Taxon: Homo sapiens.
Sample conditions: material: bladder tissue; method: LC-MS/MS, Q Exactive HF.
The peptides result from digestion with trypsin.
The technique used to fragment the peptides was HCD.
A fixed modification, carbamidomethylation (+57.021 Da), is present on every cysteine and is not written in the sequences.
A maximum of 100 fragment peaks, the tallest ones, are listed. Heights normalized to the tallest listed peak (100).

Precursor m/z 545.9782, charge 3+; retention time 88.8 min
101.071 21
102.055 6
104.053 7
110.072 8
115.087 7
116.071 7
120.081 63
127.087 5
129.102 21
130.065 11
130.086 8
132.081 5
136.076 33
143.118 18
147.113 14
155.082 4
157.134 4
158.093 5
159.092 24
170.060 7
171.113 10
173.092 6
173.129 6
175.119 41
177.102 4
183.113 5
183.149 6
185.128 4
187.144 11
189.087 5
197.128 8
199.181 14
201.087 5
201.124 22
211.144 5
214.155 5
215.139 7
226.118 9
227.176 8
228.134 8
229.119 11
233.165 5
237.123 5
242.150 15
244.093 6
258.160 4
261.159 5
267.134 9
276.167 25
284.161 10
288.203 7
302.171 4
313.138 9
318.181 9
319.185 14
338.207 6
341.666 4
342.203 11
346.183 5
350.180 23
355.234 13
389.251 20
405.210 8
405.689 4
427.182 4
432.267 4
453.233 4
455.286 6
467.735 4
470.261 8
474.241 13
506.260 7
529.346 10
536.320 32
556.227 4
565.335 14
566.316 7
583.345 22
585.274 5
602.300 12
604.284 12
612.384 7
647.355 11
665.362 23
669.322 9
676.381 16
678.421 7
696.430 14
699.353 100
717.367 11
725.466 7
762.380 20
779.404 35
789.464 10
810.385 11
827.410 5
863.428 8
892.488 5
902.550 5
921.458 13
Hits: {"QLLLDILQPQQNGR": "99%"}
PTMs: none
Share of listed intensity explained: 31%
Bond coverage: 10 of 13
Protein: Phosphorylase b kinase regulatory subunit beta (PHKB, Q93100)
Taxon: Homo sapiens
Stretches of unproven order: Q1-L2, L4-D5, N12-G13
Matched peaks:
175.119: y1+
346.183: y3+
474.241: y4+
602.300: y5+
699.353: y6+
350.180: y6++
827.410: y7+
242.150: b2+
355.234: b3+
583.345: b5+
696.430: b6+
158.093: y1-NH3+
585.274: y5-NH3+
341.666: y6-NH3++
810.385: y7-NH3+
338.207: b3-NH3+
565.335: b5-H2O+
566.316: b5-NH3+
678.421: b6-H2O+
101.071: a1+
214.155: a2+
342.203: internal LLD
455.286: internal LLLD
470.261: internal DILQ